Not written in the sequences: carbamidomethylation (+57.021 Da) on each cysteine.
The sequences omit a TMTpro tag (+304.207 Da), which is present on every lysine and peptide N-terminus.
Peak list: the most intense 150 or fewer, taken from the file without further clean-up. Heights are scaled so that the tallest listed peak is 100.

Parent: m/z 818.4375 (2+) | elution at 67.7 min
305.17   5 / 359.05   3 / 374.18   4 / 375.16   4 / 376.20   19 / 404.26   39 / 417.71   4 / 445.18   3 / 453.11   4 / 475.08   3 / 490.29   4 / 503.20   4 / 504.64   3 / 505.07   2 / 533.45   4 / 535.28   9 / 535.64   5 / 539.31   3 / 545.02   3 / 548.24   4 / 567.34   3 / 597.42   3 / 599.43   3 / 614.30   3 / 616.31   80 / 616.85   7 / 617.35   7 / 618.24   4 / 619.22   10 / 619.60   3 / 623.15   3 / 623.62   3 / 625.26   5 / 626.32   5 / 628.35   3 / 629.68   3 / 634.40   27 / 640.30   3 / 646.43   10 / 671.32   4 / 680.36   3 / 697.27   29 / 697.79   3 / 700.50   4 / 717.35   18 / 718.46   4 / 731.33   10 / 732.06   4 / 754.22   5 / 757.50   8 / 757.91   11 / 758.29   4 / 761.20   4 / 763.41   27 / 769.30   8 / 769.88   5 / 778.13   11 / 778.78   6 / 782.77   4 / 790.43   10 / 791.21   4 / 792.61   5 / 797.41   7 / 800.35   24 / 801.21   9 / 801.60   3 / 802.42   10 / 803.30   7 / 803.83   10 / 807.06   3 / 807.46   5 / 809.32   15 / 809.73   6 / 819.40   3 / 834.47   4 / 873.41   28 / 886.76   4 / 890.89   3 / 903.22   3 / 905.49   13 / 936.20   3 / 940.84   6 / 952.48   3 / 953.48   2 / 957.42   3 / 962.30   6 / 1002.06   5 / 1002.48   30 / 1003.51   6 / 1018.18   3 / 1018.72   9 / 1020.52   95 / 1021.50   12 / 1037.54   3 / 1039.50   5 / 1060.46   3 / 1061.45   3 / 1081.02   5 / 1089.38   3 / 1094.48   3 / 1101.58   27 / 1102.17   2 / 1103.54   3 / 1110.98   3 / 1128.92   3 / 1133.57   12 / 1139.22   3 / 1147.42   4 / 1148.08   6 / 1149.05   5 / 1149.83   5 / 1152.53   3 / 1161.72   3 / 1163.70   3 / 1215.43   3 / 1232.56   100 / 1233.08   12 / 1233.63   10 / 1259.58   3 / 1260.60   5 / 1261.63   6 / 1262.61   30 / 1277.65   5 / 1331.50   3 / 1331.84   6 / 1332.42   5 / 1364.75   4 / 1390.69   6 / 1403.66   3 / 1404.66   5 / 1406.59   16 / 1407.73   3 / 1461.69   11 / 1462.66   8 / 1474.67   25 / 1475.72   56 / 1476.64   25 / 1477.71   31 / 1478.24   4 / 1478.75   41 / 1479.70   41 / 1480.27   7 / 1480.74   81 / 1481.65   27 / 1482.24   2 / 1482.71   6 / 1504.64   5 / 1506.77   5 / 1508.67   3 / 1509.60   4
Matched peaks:
y_11 1232.56
b_7 1020.52
y_5 616.31
b_1 404.26
y_9 1002.48
b_9 1262.61
y_8 873.41
b_4 763.41
b_3 634.40
y_10 1101.58
a_1 376.20
precursor-H2O++ 809.32
b_6 905.49
b_7 M+1 1021.50
b_8 1133.57
b_11 1461.69
y_6 731.33
y_7 802.42
b_2 535.28
b_11 M+1 1462.66
y_9 M+1 1003.51
b_10 1390.69
y_3 374.18
b_5 834.47
y_4 503.20
Peptide: VMVEAADIEQAR
Estimated confidence: 99%
Lower-ranked matches: nothing close
Modifications: only the fixed ones; Elemental formula: C63[13C]7H119N17[15N]2O23S; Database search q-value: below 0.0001; Protein: Phosphoglucosamine mutase (glmM, A0A291QEC1); Residues: 426-437; Precursor neutral mass: 1634.860 Da; Order not shown by the fragments: none

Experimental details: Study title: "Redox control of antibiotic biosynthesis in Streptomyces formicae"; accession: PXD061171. Sample organism: Streptomyces formicae. The sample: material: whole-cell biomass; medium: SFM agar; time: 5 days growth. For digestion, trypsin was used. Recorded with CID fragmentation (instrument: Orbitrap Eclipse). MS2 resolution: low (0.5 m/z tolerance).